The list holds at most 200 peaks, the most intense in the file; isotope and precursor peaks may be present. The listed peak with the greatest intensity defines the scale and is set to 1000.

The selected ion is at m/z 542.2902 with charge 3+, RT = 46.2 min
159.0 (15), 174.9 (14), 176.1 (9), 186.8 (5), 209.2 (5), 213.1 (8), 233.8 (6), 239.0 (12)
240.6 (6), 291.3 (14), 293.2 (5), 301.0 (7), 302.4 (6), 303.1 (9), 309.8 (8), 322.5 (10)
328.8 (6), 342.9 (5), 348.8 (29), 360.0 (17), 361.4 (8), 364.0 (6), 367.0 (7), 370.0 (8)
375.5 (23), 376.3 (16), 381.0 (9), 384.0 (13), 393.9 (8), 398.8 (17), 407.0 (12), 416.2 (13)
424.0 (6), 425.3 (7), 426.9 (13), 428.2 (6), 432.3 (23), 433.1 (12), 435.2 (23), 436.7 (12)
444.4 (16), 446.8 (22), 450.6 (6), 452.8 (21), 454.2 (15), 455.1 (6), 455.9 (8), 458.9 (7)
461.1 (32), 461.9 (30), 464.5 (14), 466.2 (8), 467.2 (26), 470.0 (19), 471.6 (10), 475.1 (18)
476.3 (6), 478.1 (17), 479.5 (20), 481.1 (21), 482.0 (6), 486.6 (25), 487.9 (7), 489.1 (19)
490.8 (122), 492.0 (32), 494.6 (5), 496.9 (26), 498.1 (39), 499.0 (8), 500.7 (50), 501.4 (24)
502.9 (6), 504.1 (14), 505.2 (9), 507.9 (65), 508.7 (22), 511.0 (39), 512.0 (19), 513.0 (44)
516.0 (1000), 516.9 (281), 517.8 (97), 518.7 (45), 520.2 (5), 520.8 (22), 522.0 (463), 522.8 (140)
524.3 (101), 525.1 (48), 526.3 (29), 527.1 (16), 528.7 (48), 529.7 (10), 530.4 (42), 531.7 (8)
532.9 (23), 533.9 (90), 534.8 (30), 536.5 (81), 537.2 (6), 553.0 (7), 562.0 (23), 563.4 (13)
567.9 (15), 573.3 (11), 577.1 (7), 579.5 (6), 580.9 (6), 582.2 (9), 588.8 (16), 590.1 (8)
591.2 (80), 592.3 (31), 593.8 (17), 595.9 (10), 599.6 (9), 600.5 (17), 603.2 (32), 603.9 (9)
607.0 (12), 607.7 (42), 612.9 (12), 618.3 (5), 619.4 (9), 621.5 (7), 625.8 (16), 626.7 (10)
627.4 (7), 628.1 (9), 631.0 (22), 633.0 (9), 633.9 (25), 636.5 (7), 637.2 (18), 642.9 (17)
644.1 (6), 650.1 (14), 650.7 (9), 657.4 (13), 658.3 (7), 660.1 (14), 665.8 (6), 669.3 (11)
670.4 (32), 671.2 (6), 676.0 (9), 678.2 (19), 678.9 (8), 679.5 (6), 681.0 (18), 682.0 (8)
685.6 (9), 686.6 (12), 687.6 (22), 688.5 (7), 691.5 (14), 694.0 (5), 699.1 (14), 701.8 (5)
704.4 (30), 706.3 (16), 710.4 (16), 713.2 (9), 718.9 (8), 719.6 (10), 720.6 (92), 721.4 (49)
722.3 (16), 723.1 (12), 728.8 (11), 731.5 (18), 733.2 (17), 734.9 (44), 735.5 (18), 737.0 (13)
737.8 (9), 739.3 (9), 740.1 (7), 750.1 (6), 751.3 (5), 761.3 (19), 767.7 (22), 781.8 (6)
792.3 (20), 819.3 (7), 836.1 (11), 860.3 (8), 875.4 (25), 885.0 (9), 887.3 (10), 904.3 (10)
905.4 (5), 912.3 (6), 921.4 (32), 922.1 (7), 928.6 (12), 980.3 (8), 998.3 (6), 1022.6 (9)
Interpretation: unassigned

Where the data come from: The proteins were cleaved with trypsin. Fragment ions were generated by CID. MS2 resolution: low (0.5 m/z tolerance).